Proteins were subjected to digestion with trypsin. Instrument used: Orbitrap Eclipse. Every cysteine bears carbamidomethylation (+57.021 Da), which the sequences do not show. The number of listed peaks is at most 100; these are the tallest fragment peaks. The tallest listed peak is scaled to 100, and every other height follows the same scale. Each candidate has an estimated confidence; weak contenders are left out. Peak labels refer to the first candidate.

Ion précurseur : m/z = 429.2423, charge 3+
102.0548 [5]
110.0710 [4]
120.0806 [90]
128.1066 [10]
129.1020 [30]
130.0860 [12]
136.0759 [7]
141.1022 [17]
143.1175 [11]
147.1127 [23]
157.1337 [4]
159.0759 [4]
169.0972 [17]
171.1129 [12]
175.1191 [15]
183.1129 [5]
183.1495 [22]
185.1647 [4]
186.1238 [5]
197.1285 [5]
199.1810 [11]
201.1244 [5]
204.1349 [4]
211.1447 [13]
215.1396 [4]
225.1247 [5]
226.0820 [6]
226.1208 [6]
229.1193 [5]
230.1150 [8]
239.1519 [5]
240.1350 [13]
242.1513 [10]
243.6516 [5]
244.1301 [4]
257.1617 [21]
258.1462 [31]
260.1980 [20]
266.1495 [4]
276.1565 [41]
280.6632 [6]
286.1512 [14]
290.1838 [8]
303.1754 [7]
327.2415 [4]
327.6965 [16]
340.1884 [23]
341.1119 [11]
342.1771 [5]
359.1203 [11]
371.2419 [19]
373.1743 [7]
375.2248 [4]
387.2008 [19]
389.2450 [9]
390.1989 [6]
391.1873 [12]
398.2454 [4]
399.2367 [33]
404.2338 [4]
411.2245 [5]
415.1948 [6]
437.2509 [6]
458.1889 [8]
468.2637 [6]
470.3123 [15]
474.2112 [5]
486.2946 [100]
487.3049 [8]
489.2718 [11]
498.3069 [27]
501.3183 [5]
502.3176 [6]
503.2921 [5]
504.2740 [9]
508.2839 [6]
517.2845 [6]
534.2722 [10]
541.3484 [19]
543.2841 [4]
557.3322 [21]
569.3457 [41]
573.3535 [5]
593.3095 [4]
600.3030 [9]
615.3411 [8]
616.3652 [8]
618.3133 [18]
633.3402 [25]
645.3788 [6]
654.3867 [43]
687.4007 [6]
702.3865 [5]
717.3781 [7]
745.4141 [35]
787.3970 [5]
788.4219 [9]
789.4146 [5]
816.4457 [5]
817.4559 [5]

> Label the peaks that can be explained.
147.1127 y1, 260.1980 y2, 375.2248 y3, 489.2718 y4, 618.3133 y5, 717.3781 y6, 788.4219 y7, 286.1512 b2, 399.2367 b3, 498.3069 b4, 569.3457 b5, 129.1020 y1-H2O, 130.0860 y1-NH3, 600.3030 y5-H2O, 371.2419 a3, 470.3123 a4, 541.3484 a5, 102.0548 immonium E

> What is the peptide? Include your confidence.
{"REIVAVENDIK": "99%"}

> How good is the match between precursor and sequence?
By calculation the m/z is 429.2419, which means an error of +1.0 ppm.

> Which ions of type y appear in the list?
y1, y2, y3, y4, y5, y6 and y7.

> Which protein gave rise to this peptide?
Inner membrane complex protein IMC2A (IMC2A, S8G6H2), residues 963 to 973.